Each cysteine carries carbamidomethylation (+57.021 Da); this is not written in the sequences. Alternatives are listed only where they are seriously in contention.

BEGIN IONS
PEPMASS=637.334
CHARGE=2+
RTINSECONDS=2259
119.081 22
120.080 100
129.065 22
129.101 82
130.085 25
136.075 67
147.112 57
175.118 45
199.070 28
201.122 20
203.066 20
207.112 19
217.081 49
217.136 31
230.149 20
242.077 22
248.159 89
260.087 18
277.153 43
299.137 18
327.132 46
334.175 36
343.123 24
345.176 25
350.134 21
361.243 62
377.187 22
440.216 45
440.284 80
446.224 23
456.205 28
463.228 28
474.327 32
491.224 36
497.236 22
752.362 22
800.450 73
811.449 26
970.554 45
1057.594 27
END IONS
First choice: TN[+0.9840]SGLYYIITK (high, 98%)
PTMs: deamidation on N2; Elemental formula: C59H92N12O19; Calculated mass: 1272.6602 Da; Share of listed intensity explained: 64%; Cleavages seen: 7 of 10; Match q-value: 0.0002; From protein: Peptidyl-prolyl cis-trans isomerase (Fjoh_4997, A5F9W9); Protein positions: 49-59; Order not shown by the fragments: T1-N2, G4-L5
Peak labels: y1-18 (129.101); y1-17 (130.085); imm Y (136.075); y1 (147.112); b2-18 (199.070); int. N[+0.9840]S (203.066); b2 (217.081); y2-18 (230.149); int. N[+0.9840]SG-18 (242.077); y2 (248.159); int. N[+0.9840]SG (260.087); int. LY (277.153); int. YY-28 (299.137); int. YY (327.132); int. GLY (334.175); b4-18 (343.123); y3 (361.243); int. LYY (440.216); b5-18 (456.205); y4 (474.327); int. GLYY (497.236); y6 (800.450); y8 (970.554); y9 (1057.594)

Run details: The sample originates from Flavobacterium johnsoniae UW101. Sample details: strain: UW101; material: soluble fraction; extract: SDS-PAGE gel bands, trypsin digest. For digestion, trypsin was used. What were the spectra measured on? Orbitrap Fusion Lumos.